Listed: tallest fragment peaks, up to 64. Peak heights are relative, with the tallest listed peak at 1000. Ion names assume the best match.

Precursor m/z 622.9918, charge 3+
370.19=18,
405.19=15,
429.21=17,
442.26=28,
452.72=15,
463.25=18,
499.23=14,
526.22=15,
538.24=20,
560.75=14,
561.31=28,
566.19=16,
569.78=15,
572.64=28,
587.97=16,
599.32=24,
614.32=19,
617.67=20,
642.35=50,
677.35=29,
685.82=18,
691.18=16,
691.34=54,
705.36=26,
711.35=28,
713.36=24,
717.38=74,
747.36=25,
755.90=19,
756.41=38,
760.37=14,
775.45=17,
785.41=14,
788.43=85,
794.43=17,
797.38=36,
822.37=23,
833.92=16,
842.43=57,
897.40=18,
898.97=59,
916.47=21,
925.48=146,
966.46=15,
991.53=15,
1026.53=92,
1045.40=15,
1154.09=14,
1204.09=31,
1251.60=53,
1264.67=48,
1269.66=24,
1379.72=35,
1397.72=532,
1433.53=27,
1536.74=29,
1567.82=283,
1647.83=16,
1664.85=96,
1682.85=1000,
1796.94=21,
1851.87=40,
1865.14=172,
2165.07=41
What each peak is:
y6 717.38
y7 +A 788.43
y8 +H 925.48
y8²⁺ 463.25
y9 +T 1026.53
y12²⁺ +SGI 642.35
y13 +N 1397.72
y14²⁺ +I 755.90
y15 +G 1567.82
y16 +D 1682.85
y17³⁺ +L 599.32
y10-H2O²⁺ 561.31
y13-H2O 1379.72
y16-H2O 1664.85
Assignment: ALDGINSGITHAGREVEK, probability 99%
Mass error: -3.2 ppm; Backbone bonds with an ion: 10 of 17; Protein match: Suprabasin (SBSN, Q6UWP8); Position in protein: 50-67; Protein's organism: Homo sapiens; Stretches of unproven order: S7-I9, G13-K18

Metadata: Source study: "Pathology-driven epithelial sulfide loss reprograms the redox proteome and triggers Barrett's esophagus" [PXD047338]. Source species: Homo sapiens. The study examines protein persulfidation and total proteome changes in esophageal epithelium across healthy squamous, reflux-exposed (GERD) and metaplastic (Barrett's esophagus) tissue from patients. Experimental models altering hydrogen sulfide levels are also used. Conditions of this sample: material: esophageal biopsy. Enzymatic digestion was performed using trypsin. The instrument used was timsTOF Pro 2.